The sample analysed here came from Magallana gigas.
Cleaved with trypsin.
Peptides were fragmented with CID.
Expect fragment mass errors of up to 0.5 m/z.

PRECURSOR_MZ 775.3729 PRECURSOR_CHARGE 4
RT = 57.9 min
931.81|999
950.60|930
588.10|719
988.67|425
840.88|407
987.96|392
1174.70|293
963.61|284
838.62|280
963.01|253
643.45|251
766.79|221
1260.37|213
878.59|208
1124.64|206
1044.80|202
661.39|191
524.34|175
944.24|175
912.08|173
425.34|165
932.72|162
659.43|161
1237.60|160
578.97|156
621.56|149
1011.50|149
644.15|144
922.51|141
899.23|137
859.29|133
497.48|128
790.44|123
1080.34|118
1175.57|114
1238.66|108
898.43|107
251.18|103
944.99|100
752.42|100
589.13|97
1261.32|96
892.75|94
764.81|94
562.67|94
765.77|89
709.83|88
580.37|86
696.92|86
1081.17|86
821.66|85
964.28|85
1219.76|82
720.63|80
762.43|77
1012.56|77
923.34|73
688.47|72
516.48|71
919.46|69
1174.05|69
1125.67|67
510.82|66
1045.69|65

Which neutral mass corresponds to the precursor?
(m/z − 1.00728) × 4 = 3097.462 Da.

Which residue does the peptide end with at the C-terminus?
Arginine, i.e. R.

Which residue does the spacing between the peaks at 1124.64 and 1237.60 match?
A difference of 112.96 is observed; it matches leucine or isoleucine (L/I), residue mass 113.08.

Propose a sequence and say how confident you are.
HLDTLGDSTALIWEKDEPGTEEHVSYR
Est. probability: 0.99
Also possible: none

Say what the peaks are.
b2: 251.18
y3: 425.34
y8^2: 510.82
y13^3: 516.48
y4: 524.34
b5: 580.37
y10^2: 588.10
y15^3: 621.56
y5: 661.39
y17^3: 696.92
y12^2: 709.83
y18^3: 720.63
b7: 752.42
y6: 790.44
y14^2: 838.62
b15^2 or y22^3: 840.88
b16^2: 898.43
y24^3: 912.08
y7: 919.46
b9-18 or y15-18^2: 922.51
y15^2: 931.81
y25^3: 950.60
b17^2: 963.01
y16^2 or y26^3: 987.96
b10 or b18^2: 1011.50
y17^2: 1044.80
y18^2: 1080.34
b11: 1124.64
b11 isotope: 1125.67
y20^2: 1174.05
b22^2 or b12-18: 1219.76
b12: 1237.60
b12 isotope: 1238.66
y22^2: 1260.37